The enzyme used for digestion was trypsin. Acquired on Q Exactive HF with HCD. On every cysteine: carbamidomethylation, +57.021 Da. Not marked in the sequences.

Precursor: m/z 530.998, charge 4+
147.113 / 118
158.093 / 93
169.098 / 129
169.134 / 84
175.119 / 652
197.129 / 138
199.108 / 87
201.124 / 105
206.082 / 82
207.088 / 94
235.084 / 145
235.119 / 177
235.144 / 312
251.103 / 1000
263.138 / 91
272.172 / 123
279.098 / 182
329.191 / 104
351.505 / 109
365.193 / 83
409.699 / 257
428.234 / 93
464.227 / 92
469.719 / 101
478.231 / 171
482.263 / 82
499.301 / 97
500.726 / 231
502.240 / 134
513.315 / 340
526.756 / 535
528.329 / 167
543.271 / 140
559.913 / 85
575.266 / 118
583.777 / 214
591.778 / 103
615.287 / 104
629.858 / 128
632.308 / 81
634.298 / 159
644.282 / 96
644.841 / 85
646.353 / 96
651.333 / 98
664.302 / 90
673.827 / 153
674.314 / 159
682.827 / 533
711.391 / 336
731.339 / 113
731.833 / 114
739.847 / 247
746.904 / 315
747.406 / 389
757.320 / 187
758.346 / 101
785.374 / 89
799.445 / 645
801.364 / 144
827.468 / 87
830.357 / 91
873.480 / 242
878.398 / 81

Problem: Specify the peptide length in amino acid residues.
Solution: Peptide length = 17 residues.

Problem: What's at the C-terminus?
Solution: R = arginine.

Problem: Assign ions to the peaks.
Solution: y1-17 = 158.093, y1 = 175.119, int(PT) = 199.108, int(PH) = 235.119, a2 = 251.103, b2 = 279.098, y8^3 = 351.505, int(LNH) = 365.193, y6^2 = 409.699, y3-18 = 428.234, y7-17^2 = 469.719, y7^2 = 478.231, y16^4 = 502.240, y8^2 = 526.756, y9-17^2 = 575.266, y9^2 = 583.777, y5-17 = 615.287, y5 = 632.308, y10^2 = 634.298, y11-18^2 = 673.827, y11-17^2 = 674.314, y11^2 = 682.827, y12-17^2 = 731.339, y12^2 = 739.847, b6 = 757.320, y6-17 = 801.364

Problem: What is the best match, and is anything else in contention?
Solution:
#1 DYLNHNPTNPHWADRDR, 99%